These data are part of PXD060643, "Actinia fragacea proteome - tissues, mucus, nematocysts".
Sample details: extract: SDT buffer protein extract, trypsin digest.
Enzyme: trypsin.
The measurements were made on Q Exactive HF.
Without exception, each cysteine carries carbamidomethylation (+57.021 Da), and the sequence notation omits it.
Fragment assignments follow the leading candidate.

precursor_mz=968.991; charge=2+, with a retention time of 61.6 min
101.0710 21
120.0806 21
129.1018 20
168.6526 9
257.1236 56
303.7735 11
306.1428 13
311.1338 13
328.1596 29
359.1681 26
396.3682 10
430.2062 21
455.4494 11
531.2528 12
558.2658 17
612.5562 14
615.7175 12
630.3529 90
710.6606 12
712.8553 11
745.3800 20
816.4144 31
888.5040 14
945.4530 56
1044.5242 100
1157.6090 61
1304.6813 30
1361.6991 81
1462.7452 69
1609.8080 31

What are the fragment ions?
630.3529 [y(6)+], 745.3800 [y(7)+ +D], 816.4144 [y(8)+ +A], 945.4530 [y(9)+ +E], 1044.5242 [y(10)+ +V], 1157.6090 [y(11)+ +I], 1304.6813 [y(12)+ +F], 1361.6991 [y(13)+ +G], 1462.7452 [y(14)+ +T], 1609.8080 [y(15)+ +F], 257.1236 [b(3)+ +AGQ], 328.1596 [b(4)+ +A], 311.1338 [b(4)-NH3+], 558.2658 [b(6)-H2O+], 101.0710 [a(2)+], 306.1428 [int(FTG)], 120.0806 [imm. F]

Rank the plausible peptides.
AGQAFTGFIVEADSPGITR (0.99)

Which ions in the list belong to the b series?
b3 and b4.

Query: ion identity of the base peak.
Peak m/z 1044.5242 -> y(10)+: the last 10 residues (VEADSPGITR), charge 1+.